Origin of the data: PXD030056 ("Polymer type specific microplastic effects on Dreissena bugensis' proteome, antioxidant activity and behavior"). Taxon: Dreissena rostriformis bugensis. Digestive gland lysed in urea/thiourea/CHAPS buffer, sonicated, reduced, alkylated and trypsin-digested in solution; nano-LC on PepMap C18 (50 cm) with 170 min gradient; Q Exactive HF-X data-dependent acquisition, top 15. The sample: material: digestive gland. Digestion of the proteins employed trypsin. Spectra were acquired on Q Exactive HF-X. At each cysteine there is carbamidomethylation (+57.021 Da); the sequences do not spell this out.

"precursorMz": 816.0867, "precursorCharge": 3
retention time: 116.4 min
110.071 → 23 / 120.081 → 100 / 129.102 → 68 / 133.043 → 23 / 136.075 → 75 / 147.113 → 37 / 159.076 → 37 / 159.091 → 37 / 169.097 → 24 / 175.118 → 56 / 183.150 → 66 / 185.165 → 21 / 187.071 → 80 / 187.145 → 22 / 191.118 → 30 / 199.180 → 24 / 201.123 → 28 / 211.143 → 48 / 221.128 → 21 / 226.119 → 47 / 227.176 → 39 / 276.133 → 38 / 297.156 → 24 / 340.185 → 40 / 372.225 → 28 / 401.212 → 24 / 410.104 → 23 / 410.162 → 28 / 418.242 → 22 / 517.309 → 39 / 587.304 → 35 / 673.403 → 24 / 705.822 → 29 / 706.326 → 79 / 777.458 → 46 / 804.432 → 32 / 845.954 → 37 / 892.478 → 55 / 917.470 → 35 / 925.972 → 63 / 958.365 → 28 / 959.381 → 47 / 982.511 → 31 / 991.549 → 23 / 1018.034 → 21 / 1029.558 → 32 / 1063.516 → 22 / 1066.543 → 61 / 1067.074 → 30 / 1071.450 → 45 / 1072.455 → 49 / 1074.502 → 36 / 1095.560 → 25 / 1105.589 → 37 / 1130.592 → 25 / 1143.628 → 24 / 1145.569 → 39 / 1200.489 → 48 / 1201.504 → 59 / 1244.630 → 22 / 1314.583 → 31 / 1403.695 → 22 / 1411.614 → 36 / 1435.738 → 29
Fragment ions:
y1: 175.118
y4: 418.242
y5: 517.309
y7: 777.458
y8: 892.478
y9: 991.549
y10: 1105.589
y13: 1435.738
y16++: 845.954
y17++: 925.972
y18++: 982.511
y19++: 1018.034
y20++: 1066.543
y22++: 1130.592
b2: 187.071
y4-NH3: 401.212
y17-NH3++: 917.470
a2: 159.076
internal-AGP: 226.119
internal-AGPA: 297.156
immonium F: 120.081
immonium C(cam): 133.043
Top candidate: GEAGPAICALASDKNVDFIVVGSR, probability 0.99
Modifications: only the fixed ones | Formula: C105H172N30O35S | Precursor mass error: +2.5 ppm | Intensity explained: 38% | Cleavages seen: 14 of 23 | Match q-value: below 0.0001